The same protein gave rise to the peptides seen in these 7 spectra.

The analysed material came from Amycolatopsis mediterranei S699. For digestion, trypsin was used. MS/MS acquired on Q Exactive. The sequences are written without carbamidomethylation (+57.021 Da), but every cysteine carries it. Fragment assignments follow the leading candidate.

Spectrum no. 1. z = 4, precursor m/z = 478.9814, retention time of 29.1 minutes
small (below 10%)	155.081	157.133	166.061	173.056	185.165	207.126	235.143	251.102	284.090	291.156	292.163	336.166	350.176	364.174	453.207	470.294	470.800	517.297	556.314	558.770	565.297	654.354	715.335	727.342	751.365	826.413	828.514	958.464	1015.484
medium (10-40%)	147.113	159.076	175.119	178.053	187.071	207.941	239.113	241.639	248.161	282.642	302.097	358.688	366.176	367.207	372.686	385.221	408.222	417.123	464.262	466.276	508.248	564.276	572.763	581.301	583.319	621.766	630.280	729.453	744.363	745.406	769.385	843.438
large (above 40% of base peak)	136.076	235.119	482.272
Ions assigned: y1 (147.11); y2 (248.16); y3 (385.22); y4 (482.27); y4++ (241.64); y5 (583.32); y5++ (292.16); y6 (654.35); y7 (769.39); b4 (466.28); b5 (581.30); b5++ (291.16); b6 (744.36); b6++ (372.69); b7 (843.44); b8 (958.46); b9 (1015.48); b9++ (508.25); b10++ (572.76); b11++ (630.28); y3-H2O (367.21); y4-H2O (464.26); y7-H2O (751.37); b5-NH3 (564.28); b5-NH3++ (282.64); b6-NH3 (727.34); b6-NH3++ (364.17); b7-NH3 (826.41); b11-NH3++ (621.77); int. GE-CO (159.08); int. DG (173.06); int. GE (187.07); int. PH-CO (207.13); int. PH (235.12); int. HT (239.11); int. DGE-H2O (284.09); int. DGE (302.10); int. TPH (336.17); int. IHD (366.18); int. DGED (417.12); int. SIHD (453.21); Y immonium (136.08)
Shortlist:
1. KSIHDYVDGEDATPHTK [confident, 99%]

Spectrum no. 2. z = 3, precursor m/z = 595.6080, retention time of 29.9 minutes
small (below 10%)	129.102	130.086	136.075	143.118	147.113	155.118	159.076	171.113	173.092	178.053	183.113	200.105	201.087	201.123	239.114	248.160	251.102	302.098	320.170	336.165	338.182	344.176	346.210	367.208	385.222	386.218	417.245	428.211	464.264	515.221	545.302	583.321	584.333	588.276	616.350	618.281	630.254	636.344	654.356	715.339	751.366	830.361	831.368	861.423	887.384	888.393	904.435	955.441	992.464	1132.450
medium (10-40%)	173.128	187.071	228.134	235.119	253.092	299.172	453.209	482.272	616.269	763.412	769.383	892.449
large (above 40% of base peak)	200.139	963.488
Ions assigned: y1 (147.11); y2 (248.16); y3 (385.22); y4 (482.27); y5 (583.32); y6 (654.36); y7 (769.38); y9 (955.44); b2 (201.12); b3 (338.18); b4 (453.21); b5 (616.27); b6 (715.34); b7 (830.36); b8 (887.38); y1-H2O (129.10); y1-NH3 (130.09); y3-H2O (367.21); y4-H2O (464.26); y6-H2O (636.34); y7-H2O (751.37); b2-H2O (183.11); b3-H2O (320.17); a2 (173.13); a5 (588.28); int. DGE (302.10); int. TPH (336.17); int. HDYV (515.22); Y immonium (136.08)
Shortlist:
1. SIHDYVDGEDATPHTK [confident, 99%]

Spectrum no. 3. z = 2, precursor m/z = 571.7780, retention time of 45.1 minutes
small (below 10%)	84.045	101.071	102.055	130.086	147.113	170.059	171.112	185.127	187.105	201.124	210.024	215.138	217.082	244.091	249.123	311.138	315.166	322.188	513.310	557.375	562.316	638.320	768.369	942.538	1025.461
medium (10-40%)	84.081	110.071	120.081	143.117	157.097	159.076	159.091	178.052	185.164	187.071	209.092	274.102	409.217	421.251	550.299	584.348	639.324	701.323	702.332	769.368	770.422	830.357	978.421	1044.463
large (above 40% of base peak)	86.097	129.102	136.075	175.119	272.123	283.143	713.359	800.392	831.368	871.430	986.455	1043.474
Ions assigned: y1 (175.12); y2 (322.19); y3 (421.25); y4 (550.30); y5 (713.36); y6 (800.39); y7 (871.43); y8 (986.46); y9 (1043.47); b2 (157.10); b3 (272.12); y9-H2O (1025.46); a2 (129.10); int. AS (159.08); int. DA (187.07); int. GDA (244.09); int. DAS (274.10); E-H2O immonium (84.05); E immonium (102.06); F immonium (120.08); Y immonium (136.08)
Shortlist:
1. VGDASYEVFR [confident, 99%]

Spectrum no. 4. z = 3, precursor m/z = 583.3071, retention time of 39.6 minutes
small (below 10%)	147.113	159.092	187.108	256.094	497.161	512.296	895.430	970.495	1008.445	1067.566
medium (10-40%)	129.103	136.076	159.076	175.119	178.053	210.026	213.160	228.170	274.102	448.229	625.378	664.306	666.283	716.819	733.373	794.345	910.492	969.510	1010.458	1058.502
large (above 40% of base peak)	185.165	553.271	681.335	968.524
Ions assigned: y1 (175.12); y5 (553.27); y6 (681.34); y8 (895.43); y9 (1010.46); b4 (512.30); b5 (625.38); b8 (968.52); b9 (1067.57); y6-NH3 (664.31); Y immonium (136.08)
Shortlist:
1. LRNQLLDDVQGGYTR [confident, 99%]

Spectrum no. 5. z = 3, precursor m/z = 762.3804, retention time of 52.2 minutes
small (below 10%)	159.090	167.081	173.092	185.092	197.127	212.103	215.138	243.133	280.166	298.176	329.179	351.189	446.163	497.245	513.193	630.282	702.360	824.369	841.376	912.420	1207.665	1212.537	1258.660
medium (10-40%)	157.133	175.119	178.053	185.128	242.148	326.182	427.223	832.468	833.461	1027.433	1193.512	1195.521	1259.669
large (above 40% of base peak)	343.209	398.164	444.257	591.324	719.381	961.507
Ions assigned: y1 (175.12); y3 (343.21); y4 (444.26); y5 (591.32); y6 (719.38); y7 (832.47); y8 (961.51); y11 (1258.66); b2 (185.13); b3 (242.15); b4 (329.18); b6 (630.28); b8 (841.38); b9 (912.42); b10 (1027.43); y3-NH3 (326.18); y4-NH3 (427.22); y6-NH3 (702.36); y6-H2O++ (351.19); b5-H2O (497.25); b8-NH3 (824.37); b12-H2O (1193.51); a2 (157.13); int. PS-H2O (167.08); int. PS (185.09); int. PN (212.10); int. IE-CO (215.14); int. IE (243.13); int. PSI-H2O (280.17); int. PSI (298.18); int. DPNA (398.16); int. GSWD (446.16); W immonium (159.09)
Shortlist:
1. ALGSWDPNADPSIEIQFTPAR [confident, 99%]

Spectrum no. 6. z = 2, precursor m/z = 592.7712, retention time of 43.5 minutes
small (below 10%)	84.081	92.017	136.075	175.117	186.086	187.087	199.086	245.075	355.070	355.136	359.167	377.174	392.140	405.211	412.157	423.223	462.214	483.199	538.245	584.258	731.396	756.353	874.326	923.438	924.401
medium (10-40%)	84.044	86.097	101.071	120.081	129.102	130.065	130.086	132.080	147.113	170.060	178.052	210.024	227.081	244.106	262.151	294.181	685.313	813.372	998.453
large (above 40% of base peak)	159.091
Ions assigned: y1 (147.11); y2 (294.18); y3 (423.22); y4 (538.25); y5 (685.31); y6 (756.35); y7 (813.37); y9 (998.45); b2 (244.11); y1-H2O (129.10); y1-NH3 (130.09); y3-H2O (405.21); y8-H2O (923.44); y8-NH3 (924.40); y8-H2O++ (462.21); b3-NH3 (355.14); b4-NH3 (412.16); b5-NH3 (483.20); b8-NH3 (874.33); prec-NH3++ (584.26); int. GQ (186.09); int. DE (245.08); E-H2O immonium (84.04); K-NH3 immonium (84.08); Q immonium (101.07); F immonium (120.08); W immonium (159.09)
Shortlist:
1. WGQGAFDEFK [confident, 99%]

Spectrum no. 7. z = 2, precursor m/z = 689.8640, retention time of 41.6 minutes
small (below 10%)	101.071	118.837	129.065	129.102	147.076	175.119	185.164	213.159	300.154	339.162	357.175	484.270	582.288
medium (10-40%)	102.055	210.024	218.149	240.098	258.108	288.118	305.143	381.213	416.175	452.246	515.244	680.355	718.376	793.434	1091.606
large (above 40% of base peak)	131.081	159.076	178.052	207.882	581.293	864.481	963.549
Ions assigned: y2 (218.15); y3 (381.21); y4 (452.25); y5 (581.29); y6 (680.36); y8 (864.48); y9 (963.55); y10 (1091.61); b2 (159.08); b3 (288.12); b4 (416.18); b5 (515.24); y1-H2O (129.10); a2 (131.08); int. LV-CO (185.16); int. LV (213.16); int. EQ-H2O (240.10); int. EQ (258.11); int. VEA (300.15); int. EQV (357.18); Q immonium (101.07); E immonium (102.06)
Shortlist:
1. SAEQVALVEAYAK [confident, 99%]

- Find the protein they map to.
  Aconitate hydratase A (RAM_25225, A0A9R0NZK6).

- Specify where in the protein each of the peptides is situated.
  VGDASYEVFR (18-27), ALGSWDPNADPSIEIQFTPAR (64-84), WGQGAFDEFK (161-170), SAEQVALVEAYAK (328-340), KSIHDYVDGEDATPHTK (390-406), SIHDYVDGEDATPHTK (391-406), LRNQLLDDVQGGYTR (766-780).

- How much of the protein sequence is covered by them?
  86 of its 937 residues (9%).